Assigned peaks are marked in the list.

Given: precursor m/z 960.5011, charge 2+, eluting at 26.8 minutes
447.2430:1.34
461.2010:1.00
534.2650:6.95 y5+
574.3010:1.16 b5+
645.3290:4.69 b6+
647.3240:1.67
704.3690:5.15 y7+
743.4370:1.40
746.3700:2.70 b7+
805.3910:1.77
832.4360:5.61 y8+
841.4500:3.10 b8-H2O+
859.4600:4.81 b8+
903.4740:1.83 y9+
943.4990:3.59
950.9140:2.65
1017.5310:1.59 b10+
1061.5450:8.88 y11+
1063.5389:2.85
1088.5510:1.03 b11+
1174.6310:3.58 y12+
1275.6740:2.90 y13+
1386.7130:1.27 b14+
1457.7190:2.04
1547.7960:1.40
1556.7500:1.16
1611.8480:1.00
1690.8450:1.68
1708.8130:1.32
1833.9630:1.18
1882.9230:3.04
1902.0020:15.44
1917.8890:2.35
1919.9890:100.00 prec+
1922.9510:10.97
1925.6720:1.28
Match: VIVDM[Oxidation]ATLTGAQGISTGNR
Estimated probability: 0.90
Elemental formula: C79H138N24O29S
Calculated mass: 1918.9782 Da
Explained intensity: 72%

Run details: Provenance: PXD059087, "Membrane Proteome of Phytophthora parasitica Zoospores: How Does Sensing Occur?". The biological material was derived from Phytophthora nicotianae. Sample details: material: zoospore flagella membrane fraction; time: zoospore stage; medium: V8 liquid medium, then 2% water agar for 7 days, zoospores released in water; extract: membrane-enriched (Mem-PER), SDS-PAGE gel band in-gel tryptic digest. Protease for the digest: trypsin. Recorded on timsTOF Pro.